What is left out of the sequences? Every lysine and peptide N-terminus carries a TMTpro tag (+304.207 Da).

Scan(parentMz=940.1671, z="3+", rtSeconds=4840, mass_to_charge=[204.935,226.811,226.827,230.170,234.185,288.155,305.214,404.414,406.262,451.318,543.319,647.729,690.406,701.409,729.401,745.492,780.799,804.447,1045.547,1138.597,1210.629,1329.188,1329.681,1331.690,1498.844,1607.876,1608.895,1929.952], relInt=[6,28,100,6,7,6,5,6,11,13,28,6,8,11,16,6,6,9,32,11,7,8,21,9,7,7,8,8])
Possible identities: {"THWPEANAPGWFVALDRDK": "probable"}
PTMs: only the fixed ones; Formula: C118[13C]14H194N30[15N]4O34; Theoretical neutral mass: 2817.4848 Da; Explained intensity: 36%; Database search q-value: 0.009; Organism: Bdellovibrio bacteriovorus; Measured neutral mass: 2817.479 Da; Order not shown by the fragments: P4-A8, P9-D18
Matched peaks:
451.318	y1+ +K
1607.876	y11+
804.447	y11++
1045.547	y16++
1138.597	y17++ +W
406.262	b1+ +T
543.319	b2+ +H
729.401	b3+ +W
701.409	a3+
305.214	intact tag

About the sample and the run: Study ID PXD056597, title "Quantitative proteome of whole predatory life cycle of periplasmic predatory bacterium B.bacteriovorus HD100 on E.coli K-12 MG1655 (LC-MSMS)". Species sampled: Bdellovibrio bacteriovorus HD100. Recorded for this sample: strain: HD100 and K-12 MG1655; material: cell pellet; genotype: wild type; medium: Ca/HEPES buffer. Proteins were digested with trypsin. Mass spectrometer used: Orbitrap Fusion Lumos.